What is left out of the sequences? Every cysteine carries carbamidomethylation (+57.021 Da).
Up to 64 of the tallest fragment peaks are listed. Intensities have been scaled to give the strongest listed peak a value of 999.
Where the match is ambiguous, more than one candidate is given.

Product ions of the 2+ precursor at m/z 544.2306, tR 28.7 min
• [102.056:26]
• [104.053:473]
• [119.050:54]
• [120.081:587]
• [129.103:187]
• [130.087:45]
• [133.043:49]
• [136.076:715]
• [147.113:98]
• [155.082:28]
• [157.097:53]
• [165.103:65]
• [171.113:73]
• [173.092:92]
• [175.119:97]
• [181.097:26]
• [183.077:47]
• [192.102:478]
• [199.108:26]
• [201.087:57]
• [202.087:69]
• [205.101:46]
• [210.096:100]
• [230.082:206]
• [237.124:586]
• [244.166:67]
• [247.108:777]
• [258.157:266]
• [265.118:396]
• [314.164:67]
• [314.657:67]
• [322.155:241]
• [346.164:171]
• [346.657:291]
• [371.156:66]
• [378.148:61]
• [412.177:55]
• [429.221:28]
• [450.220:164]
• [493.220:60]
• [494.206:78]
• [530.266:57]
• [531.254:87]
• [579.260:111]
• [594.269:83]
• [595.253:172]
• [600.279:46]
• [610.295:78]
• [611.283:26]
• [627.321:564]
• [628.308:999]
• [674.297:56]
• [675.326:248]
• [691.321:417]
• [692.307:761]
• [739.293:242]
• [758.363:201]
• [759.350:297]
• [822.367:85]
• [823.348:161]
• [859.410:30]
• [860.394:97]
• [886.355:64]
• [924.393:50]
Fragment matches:
175.119: y1 +R
322.155: y2 +M(ox)
494.206: y4 +GN(deam)
595.253: y5 +T
692.307: y6 +P
346.657: y6 2+
823.348: y7 +M
412.177: y7 2+
924.393: y8 +T
265.118: b2 +YT
493.220: b4 +MP
594.269: b5 +T
258.157: y2-CH4SO
531.254: y5-CH4SO
628.308: y6-CH4SO
674.297: y6-H2O
314.657: y6-CH4SO 2+
759.350: y7-CH4SO
860.394: y8-CH4SO
247.108: b2-H2O
378.148: b3-H2O
237.124: a2
171.113: internal PT-CO
181.097: internal PT-H2O
199.108: internal PT
371.156: internal PTGN(deam)
104.053: imm(M)
136.076: imm(Y)
Potential peptides: {"YTMPTGN(deam)M(ox)R": "95%"}
Molecular formula: C44H70N12O16S2 | Intensity explained: 59% | Bond coverage: 7 of 8 | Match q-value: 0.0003 | Source protein: Spore coat protein, manganese catalase (cotD, Q181Y5) | Protein positions: 47-55 | Species: Clostridioides difficile | Precursor neutral mass: 1086.447 Da | Order not fixed by the main ion series: G6-N7

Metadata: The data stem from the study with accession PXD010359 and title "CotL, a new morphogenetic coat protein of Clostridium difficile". The sample under study is from Clostridioides difficile 630. Sample details: strain: 630; material: spores; extract: total spore proteins, urea 8 M. Proteolysis was carried out with trypsin. Spectra were acquired by HCD fragmentation; the instrument was Q Exactive HF.